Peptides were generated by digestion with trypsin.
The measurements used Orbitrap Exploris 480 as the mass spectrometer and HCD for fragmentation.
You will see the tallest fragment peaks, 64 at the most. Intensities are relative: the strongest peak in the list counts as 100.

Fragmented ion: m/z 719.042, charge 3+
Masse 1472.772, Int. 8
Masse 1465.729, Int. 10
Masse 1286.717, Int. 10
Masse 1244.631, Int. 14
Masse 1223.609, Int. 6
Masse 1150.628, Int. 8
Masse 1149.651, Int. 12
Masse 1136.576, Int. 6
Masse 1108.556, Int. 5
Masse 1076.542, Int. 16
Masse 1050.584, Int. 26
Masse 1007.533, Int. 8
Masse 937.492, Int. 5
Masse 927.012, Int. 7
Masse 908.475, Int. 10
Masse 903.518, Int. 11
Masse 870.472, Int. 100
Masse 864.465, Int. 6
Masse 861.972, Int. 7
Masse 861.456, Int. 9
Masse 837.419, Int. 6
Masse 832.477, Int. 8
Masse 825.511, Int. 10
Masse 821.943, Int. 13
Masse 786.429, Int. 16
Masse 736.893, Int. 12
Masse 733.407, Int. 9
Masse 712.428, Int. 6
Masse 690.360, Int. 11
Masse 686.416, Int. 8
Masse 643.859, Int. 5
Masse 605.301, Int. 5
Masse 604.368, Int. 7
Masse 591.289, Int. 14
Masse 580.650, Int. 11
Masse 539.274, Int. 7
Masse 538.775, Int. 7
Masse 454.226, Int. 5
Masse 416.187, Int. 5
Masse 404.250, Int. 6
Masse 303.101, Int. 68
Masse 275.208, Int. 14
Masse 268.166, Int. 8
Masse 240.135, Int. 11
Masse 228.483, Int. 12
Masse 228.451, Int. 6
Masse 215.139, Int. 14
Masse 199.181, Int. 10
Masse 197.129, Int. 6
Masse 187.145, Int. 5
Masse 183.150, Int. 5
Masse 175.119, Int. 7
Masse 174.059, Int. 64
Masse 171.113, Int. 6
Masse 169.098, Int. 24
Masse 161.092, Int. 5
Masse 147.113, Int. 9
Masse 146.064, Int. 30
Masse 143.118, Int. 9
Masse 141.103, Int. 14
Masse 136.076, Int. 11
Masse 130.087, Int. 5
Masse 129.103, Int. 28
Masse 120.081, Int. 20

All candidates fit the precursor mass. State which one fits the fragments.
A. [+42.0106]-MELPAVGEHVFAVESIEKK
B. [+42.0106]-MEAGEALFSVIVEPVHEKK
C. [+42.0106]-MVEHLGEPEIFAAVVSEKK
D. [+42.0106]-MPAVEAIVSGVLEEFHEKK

Result: A, [+42.0106]-MELPAVGEHVFAVESIEKK. How many b and y ions does each candidate match? 20 for A, 6 for B, 4 for C and 4 for D.

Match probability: 99%
Fragment ions:
mz,ion
147.113,y1+
275.208,y2+
404.250,y3+
604.368,y5+
733.407,y6+
832.477,y7+
903.518,y8+
1050.584,y9+
1149.651,y10+
1286.717,y11+
643.859,y11++
1472.772,y13+
736.893,y13++
786.429,y14++
821.943,y15++
870.472,y16++
580.650,y16+++
927.012,y17++
174.059,b1+
303.101,b2+
416.187,b3+
129.103,y1-H2O+
130.087,y1-NH3+
146.064,a1+
141.103,internal PA-CO
143.118,internal AV-CO
169.098,internal PA
171.113,internal AV
268.166,internal PAV
591.289,internal PAVGEH
120.081,imm. F